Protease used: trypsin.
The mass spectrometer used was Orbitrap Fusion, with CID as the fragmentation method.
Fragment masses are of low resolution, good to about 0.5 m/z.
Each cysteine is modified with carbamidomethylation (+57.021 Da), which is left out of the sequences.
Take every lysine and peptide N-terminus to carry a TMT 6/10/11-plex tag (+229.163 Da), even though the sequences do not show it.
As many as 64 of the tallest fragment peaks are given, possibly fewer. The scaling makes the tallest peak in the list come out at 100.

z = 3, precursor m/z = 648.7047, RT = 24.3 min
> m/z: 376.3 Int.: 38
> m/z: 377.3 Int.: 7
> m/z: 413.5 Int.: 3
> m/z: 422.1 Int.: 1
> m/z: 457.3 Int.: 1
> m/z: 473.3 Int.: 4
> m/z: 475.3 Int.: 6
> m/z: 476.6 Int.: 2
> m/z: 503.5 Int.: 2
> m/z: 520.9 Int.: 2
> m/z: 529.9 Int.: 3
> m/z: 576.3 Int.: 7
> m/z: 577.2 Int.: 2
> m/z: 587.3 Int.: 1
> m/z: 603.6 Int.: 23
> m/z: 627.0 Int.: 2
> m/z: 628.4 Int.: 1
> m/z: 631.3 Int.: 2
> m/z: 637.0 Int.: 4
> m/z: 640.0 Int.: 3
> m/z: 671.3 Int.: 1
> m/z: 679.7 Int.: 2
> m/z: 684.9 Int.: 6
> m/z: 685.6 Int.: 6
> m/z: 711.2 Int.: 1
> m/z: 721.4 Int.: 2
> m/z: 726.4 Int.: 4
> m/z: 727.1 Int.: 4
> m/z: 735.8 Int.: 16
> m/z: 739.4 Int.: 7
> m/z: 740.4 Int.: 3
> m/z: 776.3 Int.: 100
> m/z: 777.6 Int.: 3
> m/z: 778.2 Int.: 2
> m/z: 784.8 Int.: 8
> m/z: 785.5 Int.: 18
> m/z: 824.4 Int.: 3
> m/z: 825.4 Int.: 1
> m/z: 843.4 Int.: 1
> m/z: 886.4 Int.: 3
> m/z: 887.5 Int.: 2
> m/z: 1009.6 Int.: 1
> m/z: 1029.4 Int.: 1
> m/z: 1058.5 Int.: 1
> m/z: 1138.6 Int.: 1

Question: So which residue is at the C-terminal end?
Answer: K, lysine.

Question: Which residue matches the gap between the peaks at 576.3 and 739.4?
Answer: The two peaks differ by 163.1; this matches tyrosine (Y), residue mass 163.1.

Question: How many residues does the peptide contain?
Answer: 14 residues.

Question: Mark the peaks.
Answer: {"y1 +K": 376.3, "y2 +V": 475.3, "y3 +T": 576.3, "y4 +Y": 739.4, "y5 +F": 886.4, "b5": 671.3, "b7 +TA": 843.4, "b9 +SQ": 1058.5, "b9++": 529.9, "b10++ +F": 603.6, "b11++ +Y": 684.9, "b12++ +T": 735.8, "b13++ +V": 784.8, "b9-H2O++": 520.9, "b12-H2O++": 726.4, "b13-H2O++": 776.3, "y1 13C": 377.3, "y3 13C": 577.2, "y4 13C": 740.4, "y5 13C": 887.5}

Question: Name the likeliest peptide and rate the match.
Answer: TATPATASQFYTVK
Probability correct: 0.99